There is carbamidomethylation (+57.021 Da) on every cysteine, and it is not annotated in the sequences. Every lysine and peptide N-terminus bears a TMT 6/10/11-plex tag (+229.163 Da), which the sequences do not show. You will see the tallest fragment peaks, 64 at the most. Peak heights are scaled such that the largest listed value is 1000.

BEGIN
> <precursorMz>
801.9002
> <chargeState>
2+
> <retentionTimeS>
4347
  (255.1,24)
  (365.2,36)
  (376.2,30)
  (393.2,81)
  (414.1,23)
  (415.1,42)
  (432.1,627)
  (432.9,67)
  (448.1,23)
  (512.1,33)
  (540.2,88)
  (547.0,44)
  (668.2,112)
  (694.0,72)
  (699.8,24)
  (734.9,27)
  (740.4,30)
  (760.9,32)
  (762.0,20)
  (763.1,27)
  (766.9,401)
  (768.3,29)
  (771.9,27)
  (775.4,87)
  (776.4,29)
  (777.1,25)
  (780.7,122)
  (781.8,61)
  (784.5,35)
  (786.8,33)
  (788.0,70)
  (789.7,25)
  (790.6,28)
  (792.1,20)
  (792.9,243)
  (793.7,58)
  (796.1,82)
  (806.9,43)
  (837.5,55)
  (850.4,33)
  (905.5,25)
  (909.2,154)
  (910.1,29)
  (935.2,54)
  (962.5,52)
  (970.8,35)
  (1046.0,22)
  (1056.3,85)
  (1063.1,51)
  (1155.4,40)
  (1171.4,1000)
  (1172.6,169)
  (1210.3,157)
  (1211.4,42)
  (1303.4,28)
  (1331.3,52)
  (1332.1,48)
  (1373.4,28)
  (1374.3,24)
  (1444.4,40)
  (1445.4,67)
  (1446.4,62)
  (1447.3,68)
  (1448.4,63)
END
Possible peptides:
1. YFQQIFDCPR: high, 99%
Mods: only the fixed ones | Chemical formula: C71[13C]4H108N17[15N]O19S | Intensity explained: 62% | Source protein: SWI/SNF-related matrix-associated actin-dependent regulator of chromatin subfamily D member 3 (Smarcd3, Q6P9Z1) | Protein positions: 310-319 | Taxon: Mus musculus | Measured neutral mass: 1601.786 Da
Peak assignments:
- 1171.4: b7
- 432.1: y3
- 792.9: p-H2O++
- 1172.6: b7 M+1
- 1210.3: y9
- 909.2: b5
- 668.2: b3
- 540.2: b2
- 1056.3: b6
- 796.1: b4
- 393.2: b1
- 694.0: y5
- 432.9: y3 M+1
- 935.2: y7
- 1331.3: b8
- 1063.1: y8
- 1332.1: b8 M+1
- 547.0: y4
- 1211.4: y9 M+1
- 512.1: a2
- 910.1: b5 M+1
- 768.3: a4
- 414.1: y3-H2O

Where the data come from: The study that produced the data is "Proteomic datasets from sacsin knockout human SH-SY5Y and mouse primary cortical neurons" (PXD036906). Sample organism: Mus musculus. Digested with trypsin. How were the ions fragmented? By CID. MS2 resolution: low (0.5 m/z tolerance).